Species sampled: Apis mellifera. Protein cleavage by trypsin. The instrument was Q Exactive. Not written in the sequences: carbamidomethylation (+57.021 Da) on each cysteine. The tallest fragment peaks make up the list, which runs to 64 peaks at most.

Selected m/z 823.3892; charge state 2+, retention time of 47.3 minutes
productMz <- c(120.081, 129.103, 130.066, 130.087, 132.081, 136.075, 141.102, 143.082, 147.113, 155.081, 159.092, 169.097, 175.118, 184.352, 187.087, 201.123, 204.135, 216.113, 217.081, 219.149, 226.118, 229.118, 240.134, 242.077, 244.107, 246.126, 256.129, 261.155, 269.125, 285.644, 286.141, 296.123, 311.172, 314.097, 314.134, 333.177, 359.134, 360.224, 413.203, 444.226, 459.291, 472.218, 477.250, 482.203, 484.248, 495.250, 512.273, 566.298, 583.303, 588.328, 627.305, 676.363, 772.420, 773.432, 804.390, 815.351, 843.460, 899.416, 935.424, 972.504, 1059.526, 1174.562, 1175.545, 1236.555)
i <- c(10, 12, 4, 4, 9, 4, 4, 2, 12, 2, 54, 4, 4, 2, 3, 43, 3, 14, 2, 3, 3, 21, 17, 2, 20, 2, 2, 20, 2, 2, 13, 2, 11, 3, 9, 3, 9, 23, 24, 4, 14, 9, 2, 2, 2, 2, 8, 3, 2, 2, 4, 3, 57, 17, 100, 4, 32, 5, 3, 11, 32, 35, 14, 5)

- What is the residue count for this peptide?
  Peptide length = 15 residues.

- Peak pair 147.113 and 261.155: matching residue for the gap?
  For a gap of 114.042, the match is asparagine (N), with residue mass 114.043.

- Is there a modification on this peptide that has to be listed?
  Negative.

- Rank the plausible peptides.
  DLGWDSEAPSEVVNK (very strong)

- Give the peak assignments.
  147.11 y1, 261.16 y2, 360.22 y3, 459.29 y4, 588.33 y5, 772.42 y7, 843.46 y8, 972.50 y9, 1059.53 y10, 1174.56 y11, 229.12 b2, 286.14 b3, 472.22 b4, 129.10 y1-H2O, 130.09 y1-NH3, 201.12 a2, 444.23 a4, 141.10 internal-AP-CO, 169.10 internal-AP, 216.11 internal-GW-CO, 217.08 internal-SE, 244.11 internal-GW, 256.13 internal-APS, 296.12 internal-PSE-H2O, 314.13 internal-PSE, 359.13 internal-GWD, 413.20 internal-PSEV, 512.27 internal-PSEVV, 159.09 W immonium

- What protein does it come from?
  J domain-containing protein isoform X1 (LOC408863, A0A7M7L974), residues 156 to 170.

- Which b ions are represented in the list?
  b2, b3 and b4.

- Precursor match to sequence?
  Since the calculated m/z is 823.3888, the error works out to +0.4 ppm.

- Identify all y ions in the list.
  y1, y2, y3, y4, y5, y7, y8, y9, y10 and y11.